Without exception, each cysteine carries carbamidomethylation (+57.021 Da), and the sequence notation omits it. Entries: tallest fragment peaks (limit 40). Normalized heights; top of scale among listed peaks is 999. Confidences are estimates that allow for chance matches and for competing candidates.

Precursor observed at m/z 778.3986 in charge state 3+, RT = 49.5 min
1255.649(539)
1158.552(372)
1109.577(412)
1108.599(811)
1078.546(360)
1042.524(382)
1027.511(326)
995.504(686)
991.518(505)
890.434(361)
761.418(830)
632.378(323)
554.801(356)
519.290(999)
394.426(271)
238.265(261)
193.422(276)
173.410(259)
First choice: NVSMLHALELFSTEELGLSSR
Confidence: probable, 90%
Modified residues: none; Error: +0.3 ppm; Share of listed intensity explained: 69%; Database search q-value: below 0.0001; Neutral mass: 2332.174 Da; Order not fixed by the main ion series: N1-E9, T13-E14, G17-R21
Ion assignments: 519.290 y5; 632.378 y6; 761.418 y7; 991.518 y9; 1078.546 y10; 995.504 b9; 1108.599 b10; 554.801 b10++; 1255.649 b11; 1027.511 b19-H2O++

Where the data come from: Material from Ferrimicrobium acidiphilum DSM 19497 was analysed. Conditions of this sample: strain: DSM 19497; material: cells. Proteolytic enzyme: trypsin. MS2 spectra: HCD, acquired on Orbitrap Fusion.